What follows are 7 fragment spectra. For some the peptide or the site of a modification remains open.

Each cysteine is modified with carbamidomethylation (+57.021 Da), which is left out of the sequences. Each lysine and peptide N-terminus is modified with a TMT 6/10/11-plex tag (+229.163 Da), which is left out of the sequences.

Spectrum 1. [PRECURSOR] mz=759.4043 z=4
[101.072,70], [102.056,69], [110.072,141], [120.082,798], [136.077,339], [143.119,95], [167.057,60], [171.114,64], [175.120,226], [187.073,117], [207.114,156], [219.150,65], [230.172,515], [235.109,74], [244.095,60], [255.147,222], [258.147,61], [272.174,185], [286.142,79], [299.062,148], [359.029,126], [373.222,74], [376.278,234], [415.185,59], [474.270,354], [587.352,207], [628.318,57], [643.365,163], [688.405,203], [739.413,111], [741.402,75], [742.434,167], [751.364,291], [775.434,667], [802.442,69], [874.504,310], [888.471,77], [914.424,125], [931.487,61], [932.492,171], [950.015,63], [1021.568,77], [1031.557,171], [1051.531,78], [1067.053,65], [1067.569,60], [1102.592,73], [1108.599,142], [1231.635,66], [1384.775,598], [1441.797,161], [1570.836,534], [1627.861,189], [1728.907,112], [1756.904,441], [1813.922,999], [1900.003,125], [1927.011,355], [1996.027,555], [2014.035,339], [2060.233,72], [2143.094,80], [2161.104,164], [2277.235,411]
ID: WGYDYLKGEGEGISFVSTLTTPR
Confidence: very strong
Calculated monoisotopic mass: 3033.5853 Da
Error: +0.9 ppm
Intensity explained: 76%
Cleavages seen: 18 of 22
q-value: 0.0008
Fragment ions: 102.056 -> imm(E) | 120.082 -> imm(F) | 136.077 -> imm(Y) | 143.119 -> internal GI-CO | 171.114 -> internal GI | 175.120 -> y1 | 187.073 -> internal GE | 207.114 -> internal SF-CO | 230.172 -> whole tag | 235.109 -> internal SF | 244.095 -> internal GEG | 255.147 -> y2-NH3 | 258.147 -> internal GIS | 272.174 -> y2 | 373.222 -> y3 | 474.270 -> y4 | 587.352 -> y5 | 688.405 -> y6 | 751.364 -> b4 | 775.434 -> y7 | 874.504 -> y8 | 914.424 -> b5 | 1021.568 -> y9 | 1108.599 -> y10 | 1384.775 -> b7 | 1441.797 -> b8 | 1570.836 -> b9 | 1627.861 -> b10 | 1728.907 -> a11 | 1756.904 -> b11 | 1813.922 -> b12 | 1927.011 -> b13 | 1996.027 -> b14-H2O | 2014.035 -> b14 | 2143.094 -> b15-H2O | 2161.104 -> b15

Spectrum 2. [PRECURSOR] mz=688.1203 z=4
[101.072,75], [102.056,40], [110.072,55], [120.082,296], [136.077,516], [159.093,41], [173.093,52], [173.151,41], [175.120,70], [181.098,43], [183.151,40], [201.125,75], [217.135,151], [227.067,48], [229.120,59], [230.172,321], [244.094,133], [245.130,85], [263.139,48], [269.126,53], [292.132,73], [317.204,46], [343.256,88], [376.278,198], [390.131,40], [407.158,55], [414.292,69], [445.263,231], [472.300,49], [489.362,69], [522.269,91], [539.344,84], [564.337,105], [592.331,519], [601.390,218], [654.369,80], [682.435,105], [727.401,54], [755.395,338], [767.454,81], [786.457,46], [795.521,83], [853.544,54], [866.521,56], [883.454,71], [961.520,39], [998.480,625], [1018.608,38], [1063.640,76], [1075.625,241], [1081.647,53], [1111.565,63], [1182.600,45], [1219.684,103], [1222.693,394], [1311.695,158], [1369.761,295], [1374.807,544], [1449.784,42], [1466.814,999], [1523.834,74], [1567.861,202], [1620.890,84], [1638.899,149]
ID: SQFYQDLATPFFGFNRPGAK
Confidence: very strong
Calculated monoisotopic mass: 2748.4430 Da
Error: +3.3 ppm
Intensity explained: 73%
Cleavages seen: 15 of 19
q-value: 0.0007
Fragment ions: 101.072 -> imm(Q) | 120.082 -> imm(F) | 136.077 -> imm(Y) | 173.093 -> internal AT | 201.125 -> internal DL-CO | 217.135 -> internal PF-CO | 229.120 -> internal DL | 230.172 -> whole tag | 244.094 -> internal QD | 245.130 -> internal PF | 292.132 -> internal YQ | 317.204 -> b1 | 376.278 -> y1 | 407.158 -> internal YQD | 445.263 -> b2 | 564.337 -> a3 | 592.331 -> b3 | 601.390 -> y4 | 727.401 -> a4 | 755.395 -> b4 | 883.454 -> b5 | 998.480 -> b6 | 1018.608 -> y7 | 1075.625 -> y8 | 1111.565 -> b7 | 1182.600 -> b8 | 1222.693 -> y9 | 1369.761 -> y10 | 1449.784 -> y11-NH3 | 1466.814 -> y11 | 1567.861 -> y12 | 1620.890 -> y13-H2O | 1638.899 -> y13

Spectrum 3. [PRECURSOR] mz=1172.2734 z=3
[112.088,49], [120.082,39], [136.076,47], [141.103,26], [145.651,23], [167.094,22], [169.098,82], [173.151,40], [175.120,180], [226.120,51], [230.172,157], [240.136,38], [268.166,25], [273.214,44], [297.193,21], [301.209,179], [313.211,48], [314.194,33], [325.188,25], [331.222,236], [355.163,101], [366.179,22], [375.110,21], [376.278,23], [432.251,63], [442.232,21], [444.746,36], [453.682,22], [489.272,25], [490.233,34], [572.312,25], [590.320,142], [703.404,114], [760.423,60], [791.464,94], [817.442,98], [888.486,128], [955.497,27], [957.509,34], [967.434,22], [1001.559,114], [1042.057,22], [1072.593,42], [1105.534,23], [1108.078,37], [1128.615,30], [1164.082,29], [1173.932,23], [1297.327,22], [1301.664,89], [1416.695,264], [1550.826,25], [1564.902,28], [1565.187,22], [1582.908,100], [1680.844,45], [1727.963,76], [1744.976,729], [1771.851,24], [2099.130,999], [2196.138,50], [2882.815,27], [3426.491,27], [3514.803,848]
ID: AMGTIGGALANDDPAADYPAGVLGLGATVVTDRR
Confidence: strong
Calculated monoisotopic mass: 3513.8089 Da
Error: -3.0 ppm
Intensity explained: 72%
Cleavages seen: 16 of 33
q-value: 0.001
Fragment ions: 112.088 -> imm(R-NH3) | 136.076 -> imm(Y) | 141.103 -> internal PA-CO | 169.098 -> internal PA | 175.120 -> y1 | 226.120 -> internal PAG | 230.172 -> whole tag | 240.136 -> internal PAA | 273.214 -> a1 | 301.209 -> b1 | 313.211 -> y2-H2O | 314.194 -> y2-NH3 | 325.188 -> internal PAGV | 331.222 -> y2 | 355.163 -> internal DPAA | 432.251 -> b2 | 489.272 -> b3 | 572.312 -> b4-H2O | 590.320 -> b4 | 703.404 -> b5 | 760.423 -> b6 | 791.464 -> y16++ | 817.442 -> b7 | 888.486 -> b8 | 957.509 -> y9-NH3 | 1001.559 -> b9 | 1072.593 -> b10 | 1301.664 -> b12 | 1416.695 -> b13 | 1564.902 -> y16-NH3 | 1727.963 -> y17-NH3 | 1744.976 -> y17 | 2099.130 -> y21 | 2196.138 -> y22-H2O

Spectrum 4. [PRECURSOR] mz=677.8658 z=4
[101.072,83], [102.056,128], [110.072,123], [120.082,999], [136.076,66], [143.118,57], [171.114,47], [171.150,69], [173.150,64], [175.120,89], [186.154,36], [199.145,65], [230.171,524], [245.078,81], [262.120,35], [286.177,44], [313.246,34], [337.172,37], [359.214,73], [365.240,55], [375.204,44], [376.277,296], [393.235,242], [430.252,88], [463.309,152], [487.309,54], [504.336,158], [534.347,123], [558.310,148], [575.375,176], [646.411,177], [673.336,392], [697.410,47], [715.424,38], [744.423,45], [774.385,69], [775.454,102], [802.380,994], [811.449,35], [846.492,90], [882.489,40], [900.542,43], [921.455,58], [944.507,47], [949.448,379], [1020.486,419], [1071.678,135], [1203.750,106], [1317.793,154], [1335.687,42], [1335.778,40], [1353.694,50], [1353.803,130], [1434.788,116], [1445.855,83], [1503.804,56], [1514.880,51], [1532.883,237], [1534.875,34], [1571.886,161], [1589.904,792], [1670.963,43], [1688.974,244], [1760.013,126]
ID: EAQDEFAVGSQNKAEAAQK
Confidence: very strong
Calculated monoisotopic mass: 2707.4386 Da
Error: -1.6 ppm
Intensity explained: 78%
Cleavages seen: 18 of 18
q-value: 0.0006
Fragment ions: 101.072 -> imm(Q) | 102.056 -> imm(E) | 120.082 -> imm(F) | 143.118 -> internal AV-CO | 171.114 -> internal AV | 230.171 -> whole tag | 245.078 -> internal DE | 359.214 -> b1 | 375.204 -> internal FAVG | 376.277 -> y1 | 430.252 -> b2 | 487.309 -> y2-NH3 | 504.336 -> y2 | 558.310 -> b3 | 575.375 -> y3 | 646.411 -> y4 | 673.336 -> b4 | 774.385 -> a5 | 775.454 -> y5 | 802.380 -> b5 | 846.492 -> y6 | 921.455 -> a6 | 949.448 -> b6 | 1020.486 -> b7 | 1203.750 -> y7 | 1317.793 -> y8 | 1445.855 -> y9 | 1514.880 -> y10-H2O | 1532.883 -> y10 | 1571.886 -> y11-H2O | 1589.904 -> y11 | 1670.963 -> y12-H2O | 1688.974 -> y12 | 1760.013 -> y13

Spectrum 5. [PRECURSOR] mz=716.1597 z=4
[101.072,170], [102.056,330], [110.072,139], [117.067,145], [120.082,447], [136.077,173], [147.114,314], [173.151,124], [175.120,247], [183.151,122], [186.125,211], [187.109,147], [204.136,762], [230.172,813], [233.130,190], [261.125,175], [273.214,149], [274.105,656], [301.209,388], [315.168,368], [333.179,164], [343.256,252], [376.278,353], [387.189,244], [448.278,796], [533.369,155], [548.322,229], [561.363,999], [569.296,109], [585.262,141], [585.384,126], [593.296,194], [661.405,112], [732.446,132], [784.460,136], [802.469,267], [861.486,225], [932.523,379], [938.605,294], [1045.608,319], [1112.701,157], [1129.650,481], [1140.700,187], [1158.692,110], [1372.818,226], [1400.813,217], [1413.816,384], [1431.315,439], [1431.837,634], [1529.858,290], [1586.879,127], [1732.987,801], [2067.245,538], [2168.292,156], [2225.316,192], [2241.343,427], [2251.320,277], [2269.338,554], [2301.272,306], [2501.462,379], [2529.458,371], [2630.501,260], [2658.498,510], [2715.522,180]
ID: not identified

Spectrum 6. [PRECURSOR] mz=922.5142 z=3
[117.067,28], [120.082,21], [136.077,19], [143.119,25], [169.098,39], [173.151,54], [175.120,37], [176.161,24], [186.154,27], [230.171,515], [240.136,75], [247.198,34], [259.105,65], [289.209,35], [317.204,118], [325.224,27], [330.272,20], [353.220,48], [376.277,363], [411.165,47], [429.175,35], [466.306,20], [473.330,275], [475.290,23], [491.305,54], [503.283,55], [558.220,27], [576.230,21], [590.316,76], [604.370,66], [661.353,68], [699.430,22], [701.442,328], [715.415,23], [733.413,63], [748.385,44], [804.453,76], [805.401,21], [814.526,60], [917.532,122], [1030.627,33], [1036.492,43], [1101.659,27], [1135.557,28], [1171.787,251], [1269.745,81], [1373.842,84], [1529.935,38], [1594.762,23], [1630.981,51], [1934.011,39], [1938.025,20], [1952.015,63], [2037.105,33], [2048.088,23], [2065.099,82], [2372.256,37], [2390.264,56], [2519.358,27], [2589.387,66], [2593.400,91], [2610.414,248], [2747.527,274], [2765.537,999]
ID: not identified

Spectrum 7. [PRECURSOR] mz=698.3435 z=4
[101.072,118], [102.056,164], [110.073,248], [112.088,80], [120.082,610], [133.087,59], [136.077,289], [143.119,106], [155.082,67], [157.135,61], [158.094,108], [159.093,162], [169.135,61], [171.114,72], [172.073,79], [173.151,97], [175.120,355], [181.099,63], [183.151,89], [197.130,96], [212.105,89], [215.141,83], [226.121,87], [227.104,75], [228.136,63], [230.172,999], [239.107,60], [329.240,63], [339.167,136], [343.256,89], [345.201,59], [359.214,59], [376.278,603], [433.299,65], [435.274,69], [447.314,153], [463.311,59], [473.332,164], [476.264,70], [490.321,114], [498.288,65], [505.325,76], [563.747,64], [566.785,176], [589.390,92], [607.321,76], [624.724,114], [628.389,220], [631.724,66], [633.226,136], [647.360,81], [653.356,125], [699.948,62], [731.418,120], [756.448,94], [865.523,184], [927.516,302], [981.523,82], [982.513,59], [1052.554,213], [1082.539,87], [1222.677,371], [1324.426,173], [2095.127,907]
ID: unassigned

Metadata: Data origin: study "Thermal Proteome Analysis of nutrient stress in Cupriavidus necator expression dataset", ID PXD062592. Organism: Cupriavidus necator H16. Protease: trypsin. Acquisition was done on Q Exactive. Charge deconvolution was applied to those fragments whose charge was readable.